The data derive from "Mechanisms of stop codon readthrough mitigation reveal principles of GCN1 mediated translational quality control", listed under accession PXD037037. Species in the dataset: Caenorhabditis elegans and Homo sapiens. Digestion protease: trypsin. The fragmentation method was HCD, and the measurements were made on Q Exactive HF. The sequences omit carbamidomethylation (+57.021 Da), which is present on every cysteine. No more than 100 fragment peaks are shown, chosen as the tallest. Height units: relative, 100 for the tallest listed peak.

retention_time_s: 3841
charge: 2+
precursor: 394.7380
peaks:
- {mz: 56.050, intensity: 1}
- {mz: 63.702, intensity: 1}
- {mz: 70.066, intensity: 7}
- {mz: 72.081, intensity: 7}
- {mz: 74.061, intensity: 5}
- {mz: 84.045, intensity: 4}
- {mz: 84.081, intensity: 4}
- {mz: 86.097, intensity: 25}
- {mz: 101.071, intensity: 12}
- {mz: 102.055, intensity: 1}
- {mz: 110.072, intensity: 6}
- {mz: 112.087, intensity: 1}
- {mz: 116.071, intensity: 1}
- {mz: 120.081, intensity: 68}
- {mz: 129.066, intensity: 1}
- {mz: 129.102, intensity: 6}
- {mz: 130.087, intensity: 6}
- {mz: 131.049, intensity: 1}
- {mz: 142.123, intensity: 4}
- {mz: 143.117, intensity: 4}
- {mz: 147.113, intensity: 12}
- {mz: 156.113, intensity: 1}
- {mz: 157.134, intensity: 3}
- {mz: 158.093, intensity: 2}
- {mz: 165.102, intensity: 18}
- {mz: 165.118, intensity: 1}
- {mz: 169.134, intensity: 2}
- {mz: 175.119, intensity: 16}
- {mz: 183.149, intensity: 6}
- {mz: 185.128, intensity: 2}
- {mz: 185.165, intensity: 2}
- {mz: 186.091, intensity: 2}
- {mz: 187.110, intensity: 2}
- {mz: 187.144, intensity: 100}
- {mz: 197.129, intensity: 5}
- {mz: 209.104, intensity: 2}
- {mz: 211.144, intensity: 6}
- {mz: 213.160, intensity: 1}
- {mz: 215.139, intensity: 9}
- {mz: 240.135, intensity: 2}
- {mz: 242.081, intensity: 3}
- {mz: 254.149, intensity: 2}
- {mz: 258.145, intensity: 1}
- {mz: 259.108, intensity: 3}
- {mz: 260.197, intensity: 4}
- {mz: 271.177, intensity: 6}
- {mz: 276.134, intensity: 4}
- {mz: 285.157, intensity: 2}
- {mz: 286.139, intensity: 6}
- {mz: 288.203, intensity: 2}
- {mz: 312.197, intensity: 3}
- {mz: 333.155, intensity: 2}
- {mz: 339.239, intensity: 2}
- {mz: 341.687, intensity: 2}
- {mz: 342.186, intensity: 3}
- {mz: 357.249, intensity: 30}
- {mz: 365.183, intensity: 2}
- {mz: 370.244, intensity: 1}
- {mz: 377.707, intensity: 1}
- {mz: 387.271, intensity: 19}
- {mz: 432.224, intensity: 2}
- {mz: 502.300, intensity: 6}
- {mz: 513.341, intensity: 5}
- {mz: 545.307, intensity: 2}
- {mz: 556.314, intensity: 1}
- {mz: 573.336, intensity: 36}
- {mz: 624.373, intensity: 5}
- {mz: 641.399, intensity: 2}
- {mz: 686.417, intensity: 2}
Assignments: 147.113 [y1], 260.197 [y2], 357.249 [y3], 513.341 [y5], 641.399 [y6], 276.134 [b2], 333.155 [b3], 432.224 [b4], 129.102 [y1-H2O], 130.087 [y1-NH3], 339.239 [y3-H2O], 624.373 [y6-NH3], 259.108 [b2-NH3], 254.149 [internal-GVP], 285.157 [internal-QGV], 70.066 [imm(P)], 72.081 [imm(V)], 84.045 [imm(Q-NH3)], 84.081 [imm(K-NH3)], 86.097 [imm(L/I)], 101.071 [imm(Q)], 120.081 [imm(F)]
Candidate: FQGVPLK (0.99)
Modified residues: none
Monoisotopic mass: 787.4592 Da
Error: +2.8 ppm
From protein: ATP synthase F(0) complex subunit B2, mitochondrial (asb-2, Q19126)
Protein positions: 48-54
Taxon: Caenorhabditis elegans